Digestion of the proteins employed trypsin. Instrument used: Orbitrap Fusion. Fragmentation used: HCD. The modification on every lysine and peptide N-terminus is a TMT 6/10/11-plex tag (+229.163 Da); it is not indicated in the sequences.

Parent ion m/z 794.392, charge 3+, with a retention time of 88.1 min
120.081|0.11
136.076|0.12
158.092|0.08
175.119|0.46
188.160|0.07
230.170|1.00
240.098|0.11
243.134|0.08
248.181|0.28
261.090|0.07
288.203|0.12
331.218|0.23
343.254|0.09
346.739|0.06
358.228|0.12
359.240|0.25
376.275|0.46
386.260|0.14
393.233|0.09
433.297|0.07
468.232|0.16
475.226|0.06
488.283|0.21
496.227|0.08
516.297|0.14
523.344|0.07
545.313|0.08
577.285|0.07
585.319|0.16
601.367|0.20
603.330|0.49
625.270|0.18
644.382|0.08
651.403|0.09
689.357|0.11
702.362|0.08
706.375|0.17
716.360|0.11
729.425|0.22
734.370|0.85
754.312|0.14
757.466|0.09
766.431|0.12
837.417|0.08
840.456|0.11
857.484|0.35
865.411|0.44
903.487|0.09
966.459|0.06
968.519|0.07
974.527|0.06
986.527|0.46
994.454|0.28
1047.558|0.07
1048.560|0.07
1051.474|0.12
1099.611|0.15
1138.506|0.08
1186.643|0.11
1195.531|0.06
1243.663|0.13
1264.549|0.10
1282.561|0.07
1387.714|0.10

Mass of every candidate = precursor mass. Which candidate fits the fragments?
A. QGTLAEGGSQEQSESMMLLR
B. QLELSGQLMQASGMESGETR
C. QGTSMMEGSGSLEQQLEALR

QGTSMMEGSGSLEQQLEALR, listed as C.

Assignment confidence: confident, 99%
Identified fragments: 175.119 [y_1]; 288.203 [y_2]; 359.240 [y_3]; 488.283 [y_4]; 601.367 [y_5]; 729.425 [y_6]; 857.484 [y_7]; 986.527 [y_8]; 1099.611 [y_9]; 1186.643 [y_10]; 1243.663 [y_11]; 1387.714 [y_13]; 358.228 [b_1]; 516.297 [b_3]; 603.330 [b_4]; 734.370 [b_5]; 865.411 [b_6]; 994.454 [b_7]; 1051.474 [b_8]; 1138.506 [b_9]; 1195.531 [b_10]; 1282.561 [b_11]; 158.092 [y_1-NH3]; 840.456 [y_7-NH3]; 968.519 [y_8-H2O]; 585.319 [b_4-H2O]; 716.360 [b_5-H2O]; 1264.549 [b_11-H2O]; 706.375 [a_5]; 837.417 [a_6]; 966.459 [a_7]; 243.134 [internal LE]; 261.090 [internal ME]; 230.170 [whole tag]